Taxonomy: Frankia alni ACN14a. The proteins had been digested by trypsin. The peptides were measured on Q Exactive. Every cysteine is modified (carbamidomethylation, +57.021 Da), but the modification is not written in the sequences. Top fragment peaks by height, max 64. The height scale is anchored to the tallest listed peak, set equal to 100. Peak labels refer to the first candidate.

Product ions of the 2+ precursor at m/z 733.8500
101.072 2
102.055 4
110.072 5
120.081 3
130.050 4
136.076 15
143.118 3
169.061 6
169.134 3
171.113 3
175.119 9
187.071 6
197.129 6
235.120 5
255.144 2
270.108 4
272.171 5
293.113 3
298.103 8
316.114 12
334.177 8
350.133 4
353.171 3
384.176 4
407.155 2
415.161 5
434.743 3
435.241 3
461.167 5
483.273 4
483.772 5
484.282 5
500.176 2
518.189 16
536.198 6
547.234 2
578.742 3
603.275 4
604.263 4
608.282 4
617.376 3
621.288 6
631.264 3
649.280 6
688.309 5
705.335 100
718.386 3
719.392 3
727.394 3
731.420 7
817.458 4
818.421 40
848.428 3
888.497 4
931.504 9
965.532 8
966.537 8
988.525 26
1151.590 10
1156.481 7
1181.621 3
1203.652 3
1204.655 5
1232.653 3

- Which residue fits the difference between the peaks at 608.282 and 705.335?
  The step is 97.053; proline (P) has residue mass 97.053 and matches it.

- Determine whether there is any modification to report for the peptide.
  No reportable modification.

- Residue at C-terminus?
  Arginine, R.

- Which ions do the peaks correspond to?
  m/z 175.12: y1 +R
m/z 608.28: y6
m/z 705.34: y7 +P
m/z 353.17: y7^2
m/z 818.42: y8 +I
m/z 931.50: y9 +I
m/z 988.53: y10 +G
m/z 1151.59: y11 +Y
m/z 187.07: b2 +EG
m/z 316.11: b3 +E
m/z 536.20: b5 +YG
m/z 649.28: b6 +I
m/z 688.31: y7-NH3
m/z 169.06: b2-H2O
m/z 298.10: b3-H2O
m/z 461.17: b4-H2O
m/z 518.19: b5-H2O
m/z 102.06: a1
m/z 621.29: a6
m/z 143.12: GI-CO internal
m/z 171.11: GI internal
m/z 293.11: EY internal
m/z 334.18: YGI internal
m/z 350.13: GEY internal
m/z 407.16: GEYG internal
m/z 136.08: imm(Y)

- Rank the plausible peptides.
  EGEYGIIPGSMGTR (secure, 99%)

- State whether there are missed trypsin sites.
  The peptide contains none.

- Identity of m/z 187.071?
  The peak at m/z 187.071 is b2: the first 2 residues (EG), charge 1+.

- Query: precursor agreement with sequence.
  -1.1 ppm, based on a calculated m/z of 733.8508.